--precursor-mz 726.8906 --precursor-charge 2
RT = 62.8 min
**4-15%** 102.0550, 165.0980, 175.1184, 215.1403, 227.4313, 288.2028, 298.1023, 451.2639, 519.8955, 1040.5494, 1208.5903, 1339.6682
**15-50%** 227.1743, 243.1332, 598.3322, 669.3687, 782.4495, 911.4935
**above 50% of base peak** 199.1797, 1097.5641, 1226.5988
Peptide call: ILEGEELAFYLR
Reliability: 99%
Modifications: none; Molecular formula: C68H105N15O20; Bond coverage: 9 of 11; Organism: Saccharomyces cerevisiae; Peptide ends: one end was not made by the enzyme
Peaks accounted for: {"Imm-E": 102.0550, "y1": 175.1184, "a2": 199.1797, "b2": 227.1743, "int. LE": 243.1332, "y2": 288.2028, "y3": 451.2639, "y4": 598.3322, "y5": 669.3687, "y6": 782.4495, "y7": 911.4935, "y9": 1097.5641, "y10-H2O": 1208.5903, "y10": 1226.5988}

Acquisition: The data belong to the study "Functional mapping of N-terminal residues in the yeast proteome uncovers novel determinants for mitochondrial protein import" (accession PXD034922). Source organism: Saccharomyces cerevisiae. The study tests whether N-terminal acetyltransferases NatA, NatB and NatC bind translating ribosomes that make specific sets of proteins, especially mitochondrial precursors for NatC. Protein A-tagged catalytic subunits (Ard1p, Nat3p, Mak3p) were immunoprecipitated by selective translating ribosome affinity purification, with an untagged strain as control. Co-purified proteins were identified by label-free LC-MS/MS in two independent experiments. Experimental condition: strain: BY4741; material: cells; genotype: ARD1-protein A tagged; treatment: bait Ard1p (NatA); extract: IgG affinity purification of translating ribosomes (sel-TRAP). Proteins were cut into peptides with trypsin. Instrument used: Q Exactive. Fragmentation used: HCD.